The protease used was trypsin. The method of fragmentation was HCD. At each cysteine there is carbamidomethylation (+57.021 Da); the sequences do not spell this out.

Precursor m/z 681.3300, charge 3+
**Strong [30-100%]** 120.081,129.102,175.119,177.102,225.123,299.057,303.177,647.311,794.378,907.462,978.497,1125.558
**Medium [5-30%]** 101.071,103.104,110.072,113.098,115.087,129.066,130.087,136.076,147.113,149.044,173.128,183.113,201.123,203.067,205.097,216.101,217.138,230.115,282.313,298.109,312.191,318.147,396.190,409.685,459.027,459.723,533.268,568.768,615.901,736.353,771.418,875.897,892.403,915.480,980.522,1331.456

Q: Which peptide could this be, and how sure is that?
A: GFM(ox)SNKHVFAIFNTEQR (90%)

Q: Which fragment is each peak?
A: Q immonium = 101.071 | H immonium = 110.072 | F immonium = 120.081 | y1 = 175.119 | a2 = 177.102 | b2 = 205.097 | y2 = 303.177 | b7^2+ = 409.685 | y4 = 533.268 | y5 = 647.311 | y6 = 794.378 | y7 = 907.462 | y8 = 978.497 | y9 = 1125.558

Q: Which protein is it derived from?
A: Dynamin-2 (DNM2, P50570), residues 578 to 594.